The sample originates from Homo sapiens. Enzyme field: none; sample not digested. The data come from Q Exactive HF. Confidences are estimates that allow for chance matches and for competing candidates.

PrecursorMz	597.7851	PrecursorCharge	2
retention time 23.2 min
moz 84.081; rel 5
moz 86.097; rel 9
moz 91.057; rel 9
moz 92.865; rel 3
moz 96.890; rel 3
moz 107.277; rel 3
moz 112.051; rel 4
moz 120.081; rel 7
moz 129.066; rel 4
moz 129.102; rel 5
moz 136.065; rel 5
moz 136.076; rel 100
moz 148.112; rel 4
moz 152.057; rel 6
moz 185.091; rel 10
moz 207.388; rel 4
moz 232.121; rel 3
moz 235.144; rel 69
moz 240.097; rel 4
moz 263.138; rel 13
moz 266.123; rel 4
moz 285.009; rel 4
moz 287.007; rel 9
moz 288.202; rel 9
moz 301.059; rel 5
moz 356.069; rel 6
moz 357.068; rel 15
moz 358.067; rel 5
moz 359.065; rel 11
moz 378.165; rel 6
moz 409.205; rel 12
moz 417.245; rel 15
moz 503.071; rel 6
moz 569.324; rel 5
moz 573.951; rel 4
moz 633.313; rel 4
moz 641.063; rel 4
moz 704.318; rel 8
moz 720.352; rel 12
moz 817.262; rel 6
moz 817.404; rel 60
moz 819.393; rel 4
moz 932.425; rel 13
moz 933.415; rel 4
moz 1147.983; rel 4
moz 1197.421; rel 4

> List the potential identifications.
YVDPSTDERL
Match confidence: 99%

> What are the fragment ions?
{"immonium L/I": 86.097, "immonium Y": 136.076, "PS internal": 185.091, "a2": 235.144, "b2": 263.138, "y2": 288.202, "b3": 378.165, "y7++": 409.205, "y3": 417.245, "y5": 633.313, "y6": 720.352, "y7": 817.404, "y8": 932.425}

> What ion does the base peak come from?
Identity of m/z 136.076: immonium Y - the immonium ion of tyrosine.

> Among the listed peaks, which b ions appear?
b2 and b3.

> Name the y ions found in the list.
y2, y3, y5, y6, y7 and y8.